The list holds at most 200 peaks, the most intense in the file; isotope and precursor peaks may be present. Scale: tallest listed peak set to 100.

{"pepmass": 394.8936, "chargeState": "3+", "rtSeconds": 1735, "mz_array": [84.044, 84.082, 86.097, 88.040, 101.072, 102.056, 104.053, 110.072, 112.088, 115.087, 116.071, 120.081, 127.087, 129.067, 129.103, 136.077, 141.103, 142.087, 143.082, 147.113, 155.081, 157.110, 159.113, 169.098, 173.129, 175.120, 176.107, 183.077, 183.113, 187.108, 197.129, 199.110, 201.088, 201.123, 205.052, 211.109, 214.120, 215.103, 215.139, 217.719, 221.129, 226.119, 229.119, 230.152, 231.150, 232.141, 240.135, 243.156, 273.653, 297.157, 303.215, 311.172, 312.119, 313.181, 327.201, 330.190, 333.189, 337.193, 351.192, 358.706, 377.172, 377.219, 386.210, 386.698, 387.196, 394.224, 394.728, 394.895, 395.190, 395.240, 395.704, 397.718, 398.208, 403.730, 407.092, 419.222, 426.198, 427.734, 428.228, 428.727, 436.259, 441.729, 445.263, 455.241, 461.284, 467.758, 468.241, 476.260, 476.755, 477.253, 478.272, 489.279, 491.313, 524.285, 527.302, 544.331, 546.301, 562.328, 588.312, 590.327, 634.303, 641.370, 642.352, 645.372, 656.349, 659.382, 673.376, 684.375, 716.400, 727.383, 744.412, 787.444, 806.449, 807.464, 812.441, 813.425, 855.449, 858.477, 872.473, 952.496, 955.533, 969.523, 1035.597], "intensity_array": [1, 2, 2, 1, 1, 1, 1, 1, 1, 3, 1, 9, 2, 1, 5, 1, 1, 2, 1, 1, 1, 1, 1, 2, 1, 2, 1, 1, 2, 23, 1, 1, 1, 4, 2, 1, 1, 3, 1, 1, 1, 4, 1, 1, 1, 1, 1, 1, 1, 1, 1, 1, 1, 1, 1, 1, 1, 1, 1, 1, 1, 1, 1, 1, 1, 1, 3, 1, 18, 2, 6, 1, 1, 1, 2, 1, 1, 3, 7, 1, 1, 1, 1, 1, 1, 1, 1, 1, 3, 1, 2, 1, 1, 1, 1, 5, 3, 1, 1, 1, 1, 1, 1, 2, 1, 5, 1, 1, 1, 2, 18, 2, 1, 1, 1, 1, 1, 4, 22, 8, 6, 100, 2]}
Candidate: FTKFPTKTGR
Match probability: 90%
Monoisotopic mass: 1181.6557 Da | Share of listed intensity explained: 10% | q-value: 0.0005 | Protein match: S-adenosylhomocysteine hydrolase-like protein 1 (AHCYL1, O43865) | Protein positions: 51-60 | Precursor neutral mass: 1181.659 Da | Residues whose order the peaks leave open: T2-K3
Fragment matches: y(1) (175.120), y(2) (232.141), y(3) (333.189), y(4) (461.284), y(5) (562.328), y(6) (659.382), y(6)++ (330.190), y(7) (806.449), y(7)++ (403.730), y(9) (1035.597), b(3) (377.219), b(4) (524.285), b(5)++ (311.172), b(8)++ (476.260), y(1)-H2O (157.110), y(6)-H2O (641.370), y(6)-NH3 (642.352), b(8)-NH3++ (467.758), a(2) (221.129), imm(K-NH3) (84.082), imm(R-NH3) (112.088), imm(F) (120.081)

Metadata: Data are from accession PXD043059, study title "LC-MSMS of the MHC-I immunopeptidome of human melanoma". The sample was obtained from Homo sapiens. Experimental condition: extract: MHC class I immunoprecipitated peptides. Enzyme field: none; sample not digested. Data acquired on orbitrap.